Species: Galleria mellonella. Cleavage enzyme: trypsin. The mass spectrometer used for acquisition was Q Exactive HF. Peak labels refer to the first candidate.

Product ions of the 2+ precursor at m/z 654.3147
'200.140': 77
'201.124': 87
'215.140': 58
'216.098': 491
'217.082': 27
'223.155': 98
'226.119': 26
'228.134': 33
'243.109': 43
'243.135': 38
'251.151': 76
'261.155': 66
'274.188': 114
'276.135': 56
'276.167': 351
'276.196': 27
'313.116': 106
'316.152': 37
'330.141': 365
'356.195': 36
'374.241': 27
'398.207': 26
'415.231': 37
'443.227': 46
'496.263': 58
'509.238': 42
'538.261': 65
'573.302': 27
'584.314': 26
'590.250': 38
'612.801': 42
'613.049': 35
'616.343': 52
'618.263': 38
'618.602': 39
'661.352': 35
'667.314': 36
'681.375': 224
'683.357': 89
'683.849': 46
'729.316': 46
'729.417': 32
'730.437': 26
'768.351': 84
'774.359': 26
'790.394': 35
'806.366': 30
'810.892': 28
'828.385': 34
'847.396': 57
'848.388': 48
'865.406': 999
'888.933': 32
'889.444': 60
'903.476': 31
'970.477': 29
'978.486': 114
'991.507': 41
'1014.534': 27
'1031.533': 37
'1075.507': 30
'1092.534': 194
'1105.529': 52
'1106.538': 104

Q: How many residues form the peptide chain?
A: The peptide is 11 residues long.

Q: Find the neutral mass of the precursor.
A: The calculation (m/z − 1.00728) × 2 returns 1306.615 Da.

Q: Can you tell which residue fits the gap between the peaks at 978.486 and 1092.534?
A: Delta = 114.048; match: asparagine (N) (residue mass 114.043).

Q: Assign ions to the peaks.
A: int. NL-CO at 200.140, b2 at 216.098, int. DT at 217.082, int. NL at 228.134, int. QN at 243.109, y2 at 276.167, b3-NH3 at 313.116, b3 at 330.141, int. QNL at 356.195, a4 at 415.231, b4 at 443.227, y4 at 538.261, int. PTEFD at 590.250, y6 at 768.351, y7-H2O at 847.396, y7-NH3 at 848.388, y7 at 865.406, y8 at 978.486, y9-NH3 at 1075.507, y9 at 1092.534

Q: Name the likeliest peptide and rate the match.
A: SQNLPTEFDTR, 0.99

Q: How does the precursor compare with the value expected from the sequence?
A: The deviation from the calculated m/z of 654.3149 is -0.4 ppm.

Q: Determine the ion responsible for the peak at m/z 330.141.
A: m/z 330.141 is b3: the first 3 residues (SQN), charge 1+.

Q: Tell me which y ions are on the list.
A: y2, y4, y6, y7, y8 and y9.